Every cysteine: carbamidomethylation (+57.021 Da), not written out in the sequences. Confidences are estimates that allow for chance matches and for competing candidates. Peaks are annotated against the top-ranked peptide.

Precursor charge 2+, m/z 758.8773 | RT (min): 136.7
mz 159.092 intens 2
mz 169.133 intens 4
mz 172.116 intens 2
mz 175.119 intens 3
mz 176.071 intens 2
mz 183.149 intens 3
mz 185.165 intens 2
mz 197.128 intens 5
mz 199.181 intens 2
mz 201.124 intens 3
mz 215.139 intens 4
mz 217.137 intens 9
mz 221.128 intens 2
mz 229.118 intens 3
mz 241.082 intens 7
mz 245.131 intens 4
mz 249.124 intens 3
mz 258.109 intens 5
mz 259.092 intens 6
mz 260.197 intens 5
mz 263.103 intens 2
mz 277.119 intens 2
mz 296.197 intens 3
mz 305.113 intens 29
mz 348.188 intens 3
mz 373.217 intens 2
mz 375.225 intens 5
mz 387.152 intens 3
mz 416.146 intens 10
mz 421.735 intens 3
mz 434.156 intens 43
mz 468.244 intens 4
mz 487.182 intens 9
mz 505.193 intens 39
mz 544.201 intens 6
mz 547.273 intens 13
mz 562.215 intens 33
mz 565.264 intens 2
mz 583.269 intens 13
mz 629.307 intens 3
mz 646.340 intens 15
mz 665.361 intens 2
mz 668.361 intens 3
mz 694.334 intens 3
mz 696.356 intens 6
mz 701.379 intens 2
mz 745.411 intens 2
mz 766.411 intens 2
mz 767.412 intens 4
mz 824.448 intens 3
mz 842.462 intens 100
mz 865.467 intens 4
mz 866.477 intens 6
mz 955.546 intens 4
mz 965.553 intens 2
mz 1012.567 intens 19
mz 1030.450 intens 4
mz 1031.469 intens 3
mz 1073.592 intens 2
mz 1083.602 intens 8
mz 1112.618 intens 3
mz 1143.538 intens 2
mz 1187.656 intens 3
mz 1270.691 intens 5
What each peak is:
- 260.197: y2
- 375.225: y3
- 547.273: y5
- 646.340: y6
- 745.411: y7
- 842.462: y8
- 421.735: y8^2
- 955.546: y9
- 1012.567: y10
- 1083.602: y11
- 176.071: b1
- 305.113: b2
- 434.156: b3
- 505.193: b4
- 562.215: b5
- 824.448: y8-H2O
- 416.146: b3-H2O
- 487.182: b4-H2O
- 544.201: b5-H2O
- 277.119: a2
- 169.133: internal PV-CO
- 197.128: internal PV
- 201.124: internal DI-CO
- 229.118: internal DI
- 241.082: internal EE-H2O
- 258.109: internal EAG
- 259.092: internal EE
- 296.197: internal PVV
- 387.152: internal EEAG
- 468.244: internal PVVGD
- 583.269: internal PVVGDD
Top candidate: [Formyl]-FEEAGIPVVGDDIK, 0.90
Mods: formylation on the N-terminus | Mass error: -3.7 ppm | Intensity explained: 79% | Taxon: Aquifex aeolicus | Precursor neutral mass: 1515.740 Da

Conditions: The origin of the sample is Aquifex aeolicus. Shotgun proteomic profiling of the chemolithoautotrophic hyperthermophile Aquifex aeolicus grown on hydrogen, thiosulfate and CO2, to check which carbon fixation enzymes (reverse TCA cycle, putative Wood-Ljungdahl-like pathway) are produced. These two runs are duplicate total-protein extracts prepared with the S-Trap method; there is no experimental contrast. Conditions of this sample: strain: VF5; material: cells; medium: SME mineral medium with thiosulfate under H2/CO2; time: late exponential phase; extract: total protein extract (5% SDS), S-Trap digestion. Protease for the digest: trypsin. Instrument and fragmentation method: Q Exactive, HCD.